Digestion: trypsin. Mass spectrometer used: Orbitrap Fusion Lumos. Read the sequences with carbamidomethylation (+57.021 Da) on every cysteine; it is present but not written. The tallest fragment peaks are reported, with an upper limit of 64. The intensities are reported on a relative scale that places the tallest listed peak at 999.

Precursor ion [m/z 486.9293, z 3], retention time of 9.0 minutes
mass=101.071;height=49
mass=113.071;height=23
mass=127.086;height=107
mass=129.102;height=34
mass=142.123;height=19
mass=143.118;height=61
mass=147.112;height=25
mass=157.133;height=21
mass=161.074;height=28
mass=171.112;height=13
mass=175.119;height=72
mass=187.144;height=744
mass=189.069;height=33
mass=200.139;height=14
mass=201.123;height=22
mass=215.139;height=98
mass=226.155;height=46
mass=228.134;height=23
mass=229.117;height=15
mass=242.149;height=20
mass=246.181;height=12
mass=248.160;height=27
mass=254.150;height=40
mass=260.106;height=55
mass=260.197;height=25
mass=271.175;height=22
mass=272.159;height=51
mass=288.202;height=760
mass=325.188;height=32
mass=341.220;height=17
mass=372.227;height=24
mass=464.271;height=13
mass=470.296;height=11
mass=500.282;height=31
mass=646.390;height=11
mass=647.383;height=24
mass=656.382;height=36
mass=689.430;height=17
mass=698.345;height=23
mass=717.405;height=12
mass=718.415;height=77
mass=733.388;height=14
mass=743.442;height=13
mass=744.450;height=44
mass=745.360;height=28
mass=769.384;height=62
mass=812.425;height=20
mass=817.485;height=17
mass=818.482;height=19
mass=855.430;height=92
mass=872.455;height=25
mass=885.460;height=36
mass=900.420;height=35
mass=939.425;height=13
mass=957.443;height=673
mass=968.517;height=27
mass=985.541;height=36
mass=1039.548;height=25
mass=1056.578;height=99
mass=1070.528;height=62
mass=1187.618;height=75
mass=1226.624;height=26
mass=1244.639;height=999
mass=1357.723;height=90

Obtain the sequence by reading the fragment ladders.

The precursor m/z of 486.9293 at charge 3+ translates to a neutral mass of 1457.766 Da.

y ladder, read from the C-terminal end, beginning with water plus a proton (19.018):
y1 175.119: +156.101 = R
y2 288.202: +113.083 = L/I
y4 500.282: +212.080 = a gap (could be D + P, in either order)
y5 656.382: +156.100 = R
y7 872.455: +216.073 = a gap (could be D + T, or E + S, in either order)
y8 985.541: +113.086 = L/I
y9 1056.578: +71.037 = A
y10 1187.618: +131.040 = M
y11 1244.639: +57.021 = G
y12 1357.723: +113.084 = L/I
What is left from the last y ion to MH+: 101.05 = T

Take a proton (1.007) as the start and read the b series from the N-terminus:
b2 215.139: +214.132 = a gap (could be L/I + T, in either order)
b3 272.159: +57.020 = G

Reading, N- to C-terminus: TLGMAL[216.073]R[212.080]LR (unresolved stretches are given as masses). I and L are not distinguished.

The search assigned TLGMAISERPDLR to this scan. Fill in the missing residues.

The gap of 216.073 is SE, calculated 216.075.
The gap of 212.080 is PD, calculated 212.080.
The peptide's calculated mass is 1457.766 Da.

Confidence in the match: 0.99
Interpreted peaks: y11 = 1244.639; y2 = 288.202; a2 = 187.144; y9 = 1056.578; b2 = 215.139; y7-NH3 = 855.430; y12 = 1357.723; y10 = 1187.618; y1 = 175.119; internal LG-CO = 143.118; internal GMA = 260.106; b3 = 272.159; b3-H2O = 254.150; y5 = 656.382; y8 = 985.541; internal GM = 189.069; y4 = 500.282; internal GM-CO = 161.074; y8-NH3 = 968.517; y11-H2O = 1226.624; y9-NH3 = 1039.548; y7 = 872.455; internal IS = 201.123; y2-NH3 = 271.175; internal DL = 229.117; internal LG = 171.112